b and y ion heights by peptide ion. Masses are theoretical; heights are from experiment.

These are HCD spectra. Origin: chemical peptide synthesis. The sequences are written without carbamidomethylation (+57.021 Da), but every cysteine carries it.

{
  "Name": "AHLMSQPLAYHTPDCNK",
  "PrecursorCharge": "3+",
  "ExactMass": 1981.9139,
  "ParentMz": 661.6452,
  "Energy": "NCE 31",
  "peak_list": [[1530.701,15,"y13"],[1350.662,6,"b12"],[1315.610,220,"y11"],[1218.557,27,"y10"],[1112.556,64,"b10"],[1105.473,118,"y9"],[1034.436,114,"y8"],[949.492,63,"b9"],[918.911,7,"b16 2+"],[887.916,136,"y15 2+"],[878.455,43,"b8"],[871.373,154,"y7"],[831.374,108,"y14 2+"],[781.875,11,"b14 2+"],[765.854,65,"y13 2+"],[765.371,6,"b7"],[734.314,226,"y6"],[722.338,10,"y12 2+"],[675.835,14,"b12 2+"],[668.318,223,"b6"],[658.309,256,"y11 2+"],[633.266,459,"y5"],[625.311,24,"b11 2+"],[609.782,11,"y10 2+"],[553.240,26,"y9 2+"],[540.260,33,"b5"],[536.213,33,"y4"],[517.722,17,"y8 2+"],[475.250,9,"b9 2+"],[453.228,66,"b4"],[439.731,25,"b8 2+"],[436.190,65,"y7 2+"],[421.186,145,"y3"],[383.189,56,"b7 2+"],[334.663,31,"b6 2+"],[322.187,444,"b3"],[317.137,7,"y5 2+"],[261.156,47,"y2"],[209.103,999,"b2"],[147.113,52,"y1"]]
}

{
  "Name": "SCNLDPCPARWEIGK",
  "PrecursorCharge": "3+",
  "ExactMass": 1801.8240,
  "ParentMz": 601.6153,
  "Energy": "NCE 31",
  "peak_list": [[1328.642,14,"y11"],[1213.615,117,"y10"],[1116.562,23,"y9"],[956.531,277,"y8"],[778.388,209,"y13 2+"],[721.366,63,"y12 2+"],[664.824,143,"y11 2+"],[607.311,999,"y10 2+"],[558.785,59,"y9 2+"],[478.769,36,"y8 2+"],[362.113,54,"b3"],[317.218,72,"y3"],[248.070,242,"b2"],[204.134,115,"y2"],[147.113,76,"y1"]]
}

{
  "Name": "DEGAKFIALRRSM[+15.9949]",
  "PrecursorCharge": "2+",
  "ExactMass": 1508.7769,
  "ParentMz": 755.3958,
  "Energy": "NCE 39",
  "peak_list": [[1101.605,60,"b10"],[761.383,84,"b7"],[697.882,197,"y12 2+"],[672.873,140,"b12 2+"],[648.299,264,"b6"],[633.361,126,"y11 2+"],[629.357,150,"b11 2+"],[505.284,27,"y8 2+"],[501.230,45,"b5"],[409.186,46,"y3"],[373.135,266,"b4"],[302.098,999,"b3"],[245.077,461,"b2"],[166.053,71,"y1"]]
}

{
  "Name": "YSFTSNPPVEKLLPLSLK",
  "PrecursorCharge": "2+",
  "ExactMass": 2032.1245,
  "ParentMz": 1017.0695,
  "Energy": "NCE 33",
  "peak_list": [[1635.968,9,"y15"],[1534.920,57,"y14"],[1476.773,76,"b13"],[1447.888,69,"y13"],[1363.689,41,"b12"],[1333.845,740,"y12"],[1236.793,237,"y11"],[1139.740,27,"y10"],[1040.671,76,"y9"],[935.538,19,"y17 2+"],[911.629,89,"y8"],[892.022,50,"y16 2+"],[818.488,75,"y15 2+"],[797.346,20,"b7"],[783.534,109,"y7"],[767.964,48,"y14 2+"],[724.448,63,"y13 2+"],[700.294,84,"b6"],[670.450,189,"y6"],[667.426,648,"y12 2+"],[618.900,79,"y11 2+"],[586.251,31,"b5"],[557.366,999,"y5"],[499.219,127,"b4"],[460.313,41,"y4"],[398.171,56,"b3"],[347.229,235,"y3"],[260.197,97,"y2"],[251.103,165,"b2"],[147.113,104,"y1"]]
}

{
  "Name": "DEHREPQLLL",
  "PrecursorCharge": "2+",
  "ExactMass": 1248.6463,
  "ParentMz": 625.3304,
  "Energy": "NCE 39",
  "peak_list": [[1118.559,8,"b9"],[1005.475,91,"b8"],[892.391,323,"b7"],[868.525,26,"y7"],[764.332,47,"b6"],[667.279,168,"b5"],[583.381,6,"y5"],[559.783,5,"b9 2+"],[538.237,86,"b4"],[503.241,103,"b8 2+"],[446.699,999,"b7 2+"],[382.670,235,"b6 2+"],[382.136,50,"b3"],[334.143,114,"b5 2+"],[245.186,107,"y2"],[245.077,32,"b2"],[132.102,47,"y1"]]
}

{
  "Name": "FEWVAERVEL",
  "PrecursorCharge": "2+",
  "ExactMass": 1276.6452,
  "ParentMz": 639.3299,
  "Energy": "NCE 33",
  "peak_list": [[1146.558,34,"b9"],[1130.584,80,"y9"],[1017.515,22,"b8"],[1001.541,728,"y8"],[918.447,53,"b7"],[815.462,678,"y7"],[716.394,999,"y6"],[645.357,176,"y5"],[562.266,23,"b4"],[516.314,83,"y4"],[463.198,150,"b3"],[277.118,315,"b2"],[132.102,265,"y1"]]
}

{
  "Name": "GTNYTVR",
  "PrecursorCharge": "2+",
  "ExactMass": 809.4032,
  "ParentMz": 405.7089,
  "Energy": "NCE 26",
  "peak_list": [[652.341,999,"y5"],[538.298,569,"y4"],[436.183,14,"b4"],[377.198,19,"y6 2+"],[375.235,601,"y3"],[326.674,30,"y5 2+"],[274.187,256,"y2"],[273.119,58,"b3"],[269.653,24,"y4 2+"],[175.119,180,"y1"],[159.076,260,"b2"]]
}

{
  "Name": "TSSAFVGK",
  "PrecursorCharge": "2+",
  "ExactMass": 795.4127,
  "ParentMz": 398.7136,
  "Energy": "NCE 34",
  "peak_list": [[695.372,216,"y7"],[608.340,519,"y6"],[521.308,196,"y5"],[450.271,386,"y4"],[303.203,708,"y3"],[204.134,999,"y2"],[189.087,327,"b2"],[147.113,497,"y1"]]
}

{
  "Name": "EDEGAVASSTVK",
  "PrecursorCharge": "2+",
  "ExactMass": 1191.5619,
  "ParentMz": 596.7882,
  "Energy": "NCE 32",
  "peak_list": [[1063.527,41,"y11"],[948.500,181,"y10"],[819.457,434,"y9"],[762.436,195,"y8"],[691.398,737,"y7"],[672.284,6,"b7"],[601.246,13,"b6"],[592.330,999,"y6"],[521.293,299,"y5"],[502.178,51,"b5"],[434.261,99,"y4"],[431.141,15,"b4"],[374.119,37,"b3"],[347.229,56,"y3"],[346.203,22,"y7 2+"],[246.181,63,"y2"],[245.077,215,"b2"],[147.113,57,"y1"]]
}

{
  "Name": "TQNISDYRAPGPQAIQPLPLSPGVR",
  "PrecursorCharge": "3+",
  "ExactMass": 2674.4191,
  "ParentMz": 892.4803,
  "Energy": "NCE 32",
  "peak_list": [[1428.687,31,"b13"],[1247.747,31,"y12"],[1223.664,153,"y23 2+"],[1203.575,33,"b11"],[1176.710,55,"y11"],[1166.642,55,"y22 2+"],[1110.100,221,"y21 2+"],[1066.584,68,"y20 2+"],[1063.626,230,"y10"],[1049.501,83,"b9"],[1009.071,185,"y19 2+"],[978.464,66,"b8"],[935.567,999,"y9"],[927.539,39,"y18 2+"],[870.937,32,"b16 2+"],[838.515,35,"y8"],[806.908,27,"b15 2+"],[750.365,101,"b14 2+"],[725.430,403,"y7"],[714.847,48,"b13 2+"],[650.818,27,"b12 2+"],[515.294,83,"y5"],[457.241,60,"b4"],[428.262,105,"y4"],[363.219,100,"y7 2+"],[344.156,295,"b3"],[230.114,477,"b2"],[175.119,162,"y1"]]
}

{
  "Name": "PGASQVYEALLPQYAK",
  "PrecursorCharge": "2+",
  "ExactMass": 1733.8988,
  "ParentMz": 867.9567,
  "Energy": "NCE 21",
  "peak_list": [[1509.795,32,"y13"],[1422.763,47,"y12"],[1354.700,40,"b13"],[1294.704,107,"y11"],[1195.636,354,"y10"],[1129.589,418,"b11"],[1032.572,139,"y9"],[1016.505,244,"b10"],[903.530,93,"y8"],[903.421,102,"b9"],[832.493,98,"y7"],[832.384,94,"b8"],[719.409,293,"y6"],[703.341,140,"b7"],[606.325,999,"y5"],[540.278,454,"b6"],[509.272,23,"y4"],[441.209,189,"b5"],[381.213,112,"y3"],[313.151,89,"b4"],[226.119,139,"b3"],[218.150,94,"y2"],[155.081,34,"b2"],[147.113,70,"y1"]]
}